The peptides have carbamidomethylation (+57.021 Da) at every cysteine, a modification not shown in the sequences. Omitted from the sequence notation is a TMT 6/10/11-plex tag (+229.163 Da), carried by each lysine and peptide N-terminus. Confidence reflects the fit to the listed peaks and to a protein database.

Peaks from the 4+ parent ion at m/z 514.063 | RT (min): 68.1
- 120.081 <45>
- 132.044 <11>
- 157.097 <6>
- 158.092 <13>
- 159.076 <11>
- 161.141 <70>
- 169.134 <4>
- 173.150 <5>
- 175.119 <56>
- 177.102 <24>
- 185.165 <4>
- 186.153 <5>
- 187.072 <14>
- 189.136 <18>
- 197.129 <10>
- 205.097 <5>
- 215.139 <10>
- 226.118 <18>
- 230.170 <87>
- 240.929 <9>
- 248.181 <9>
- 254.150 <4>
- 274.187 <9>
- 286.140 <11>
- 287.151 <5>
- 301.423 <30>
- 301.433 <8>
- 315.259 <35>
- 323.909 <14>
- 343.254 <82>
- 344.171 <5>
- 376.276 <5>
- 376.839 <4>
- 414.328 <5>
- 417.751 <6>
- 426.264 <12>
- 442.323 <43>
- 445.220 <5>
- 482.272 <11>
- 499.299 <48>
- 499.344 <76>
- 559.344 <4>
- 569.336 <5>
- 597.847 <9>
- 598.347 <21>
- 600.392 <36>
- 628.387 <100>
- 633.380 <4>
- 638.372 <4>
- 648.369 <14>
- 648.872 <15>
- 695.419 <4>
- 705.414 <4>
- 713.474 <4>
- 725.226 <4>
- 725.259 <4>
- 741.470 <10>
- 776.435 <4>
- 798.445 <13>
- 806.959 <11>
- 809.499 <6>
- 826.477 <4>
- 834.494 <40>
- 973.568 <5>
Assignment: IVGELTGFRPVRPQVR
How sure: near certain, 99%
Monoisotopic mass: 2052.2159 Da
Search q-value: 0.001
Source protein: D-amino-acid oxidase (Dao, P18894)
Location: 273-288
Order taken from the database: T6-R9, P10-R12, P13-Q14
Explained peaks:
- 175.119: y(1)
- 274.187: y(2)
- 499.299: y(4)
- 426.264: y(7)++
- 343.254: b(1)
- 442.323: b(2)
- 499.344: b(3)
- 628.387: b(4)
- 741.470: b(5)
- 158.092: y(1)-NH3
- 482.272: y(4)-NH3
- 638.372: y(5)-NH3
- 834.494: y(7)-NH3
- 417.751: y(7)-NH3++
- 569.336: y(9)-NH3++
- 597.847: y(10)-NH3++
- 648.369: y(11)-NH3++
- 315.259: a(1)
- 414.328: a(2)
- 600.392: a(4)
- 713.474: a(5)
- 157.097: VG internal
- 159.076: TG internal
- 169.134: PV-CO internal
- 177.102: GF-CO internal
- 187.072: GE internal
- 197.129: PV internal
- 205.097: GF internal
- 215.139: LT internal
- 226.118: PQ internal
- 286.140: VGE internal
- 120.081: imm. F
- 230.170: cleaved tag
- 648.872: y(11)-NH3++ isotope

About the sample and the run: Sample from Mus musculus. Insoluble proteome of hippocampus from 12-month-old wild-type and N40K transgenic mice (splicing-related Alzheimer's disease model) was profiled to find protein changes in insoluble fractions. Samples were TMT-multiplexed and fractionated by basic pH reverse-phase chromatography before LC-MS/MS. The peptides result from digestion with trypsin. Recorded with HCD fragmentation (instrument: Q Exactive HF).